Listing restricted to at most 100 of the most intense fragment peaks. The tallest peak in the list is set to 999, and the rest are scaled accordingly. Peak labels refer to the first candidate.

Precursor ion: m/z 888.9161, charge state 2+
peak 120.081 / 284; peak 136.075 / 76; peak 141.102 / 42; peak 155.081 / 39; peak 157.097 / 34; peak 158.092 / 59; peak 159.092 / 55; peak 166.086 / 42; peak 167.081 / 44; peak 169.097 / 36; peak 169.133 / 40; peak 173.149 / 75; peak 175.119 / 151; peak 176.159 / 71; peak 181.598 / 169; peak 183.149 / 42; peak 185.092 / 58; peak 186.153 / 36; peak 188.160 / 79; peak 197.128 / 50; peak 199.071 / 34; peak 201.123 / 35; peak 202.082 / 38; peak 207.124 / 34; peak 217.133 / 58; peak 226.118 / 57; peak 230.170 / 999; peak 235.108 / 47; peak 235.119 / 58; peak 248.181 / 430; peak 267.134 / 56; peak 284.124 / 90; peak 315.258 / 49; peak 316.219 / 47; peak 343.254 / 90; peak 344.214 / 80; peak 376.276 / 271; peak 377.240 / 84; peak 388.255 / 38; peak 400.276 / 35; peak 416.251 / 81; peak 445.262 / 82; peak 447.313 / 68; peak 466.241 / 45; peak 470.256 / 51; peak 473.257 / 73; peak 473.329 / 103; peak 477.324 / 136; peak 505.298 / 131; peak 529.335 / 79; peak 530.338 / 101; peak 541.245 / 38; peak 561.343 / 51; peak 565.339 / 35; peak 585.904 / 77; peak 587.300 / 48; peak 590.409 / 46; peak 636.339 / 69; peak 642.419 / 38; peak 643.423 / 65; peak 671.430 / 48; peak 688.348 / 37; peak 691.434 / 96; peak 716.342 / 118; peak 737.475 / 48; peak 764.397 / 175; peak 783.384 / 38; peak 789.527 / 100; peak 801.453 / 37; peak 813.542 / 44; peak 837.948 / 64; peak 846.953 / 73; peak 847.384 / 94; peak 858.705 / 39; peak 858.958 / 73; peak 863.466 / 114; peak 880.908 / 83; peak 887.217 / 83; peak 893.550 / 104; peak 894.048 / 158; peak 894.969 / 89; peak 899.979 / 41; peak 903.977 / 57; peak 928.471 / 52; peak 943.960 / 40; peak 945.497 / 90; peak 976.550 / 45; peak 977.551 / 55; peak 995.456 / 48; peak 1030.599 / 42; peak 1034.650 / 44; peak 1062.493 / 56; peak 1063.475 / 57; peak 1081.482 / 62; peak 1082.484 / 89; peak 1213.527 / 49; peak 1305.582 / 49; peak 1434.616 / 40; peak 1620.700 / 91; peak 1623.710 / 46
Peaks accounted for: 175.12 y(1), 466.24 y(4), 783.38 y(7), 344.21 b(1), 473.26 b(2), 587.30 b(3), 716.34 b(4), 847.38 b(5), 1081.48 b(7), 158.09 y(1)-NH3, 1063.48 b(7)-H2O, 316.22 a(1), 445.26 a(2), 688.35 a(4), 120.08 imm(F), 230.17 tag ion
Plausible peptides:
- (+229.16)-NENEMFSMVFSGR	fairly high, 90%
Modified residues: a TMT 6/10/11-plex tag on the N-terminus; Calculated monoisotopic mass: 1775.8174 Da; Share of listed intensity explained: 27%; Source protein: V-type proton ATPase 116 kDa subunit a 1 (Atp6v0a1, P25286); Taxon: Rattus norvegicus; Precursor neutral mass: 1775.818 Da; Order not shown by the fragments: M8-V9, F10-G12

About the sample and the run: Sampled organism(s): Rattus norvegicus. Sample details: material: whole brain. The enzyme used for digestion was trypsin. Acquisition details: instrument Orbitrap Fusion, fragmentation HCD.